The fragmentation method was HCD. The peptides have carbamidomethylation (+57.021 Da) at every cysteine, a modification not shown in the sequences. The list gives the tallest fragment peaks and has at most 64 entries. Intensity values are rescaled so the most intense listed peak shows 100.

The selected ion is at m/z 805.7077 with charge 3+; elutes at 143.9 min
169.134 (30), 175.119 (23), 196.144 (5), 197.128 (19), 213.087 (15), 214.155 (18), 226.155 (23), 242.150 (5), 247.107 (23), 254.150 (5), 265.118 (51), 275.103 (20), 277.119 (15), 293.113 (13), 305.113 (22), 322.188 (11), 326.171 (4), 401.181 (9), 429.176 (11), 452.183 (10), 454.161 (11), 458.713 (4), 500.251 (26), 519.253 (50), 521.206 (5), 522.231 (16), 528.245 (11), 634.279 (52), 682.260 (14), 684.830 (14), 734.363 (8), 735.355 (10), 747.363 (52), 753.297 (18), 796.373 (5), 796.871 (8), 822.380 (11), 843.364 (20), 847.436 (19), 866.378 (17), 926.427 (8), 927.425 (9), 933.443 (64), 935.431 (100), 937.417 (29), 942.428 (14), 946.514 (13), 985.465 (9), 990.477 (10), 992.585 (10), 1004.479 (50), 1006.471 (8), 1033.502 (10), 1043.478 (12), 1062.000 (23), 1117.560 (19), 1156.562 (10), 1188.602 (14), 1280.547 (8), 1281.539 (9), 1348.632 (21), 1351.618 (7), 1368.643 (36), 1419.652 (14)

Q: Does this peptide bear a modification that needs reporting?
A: Modifications to report: none.

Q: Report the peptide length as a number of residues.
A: 21 residues in total.

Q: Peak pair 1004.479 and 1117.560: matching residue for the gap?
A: It works out to 113.081, which fits leucine or isoleucine (L/I) (residue mass 113.084).

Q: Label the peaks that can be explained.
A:
175.119 → y1 +R
519.253 → y4 +TQD
634.279 → y5 +D
747.363 → y6 +L
933.443 → y7 +W
1004.479 → y8 +A
1117.560 → y9 +L
1188.602 → y10 +A
1348.632 → y11 +C
822.380 → y14²⁺ +SHA
935.431 → y16²⁺ +PE
1062.000 → y19²⁺ +GPV
293.113 → b2 +EY
401.181 → y3-NH3
458.713 → y7-NH3²⁺
926.427 → y16-H2O²⁺
275.103 → b2-H2O
429.176 → b4-H2O
528.245 → b5-H2O
1280.547 → b12-H2O
265.118 → a2
169.134 → internal-PV-CO
197.128 → internal-PV
254.150 → internal-GPV
326.171 → internal-VPE
522.231 → internal-PESHA
682.260 → internal-PESHAC
1281.539 → b12-H2O iso1

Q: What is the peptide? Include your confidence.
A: EYGPVPESHACALAWLDTQDR, 99%

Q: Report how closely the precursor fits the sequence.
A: The error is +2.1 ppm, given a calculated m/z of 805.7060.

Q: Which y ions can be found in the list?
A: y1, y4, y5, y6, y7, y8, y9, y10, y11, y14, y16 and y19.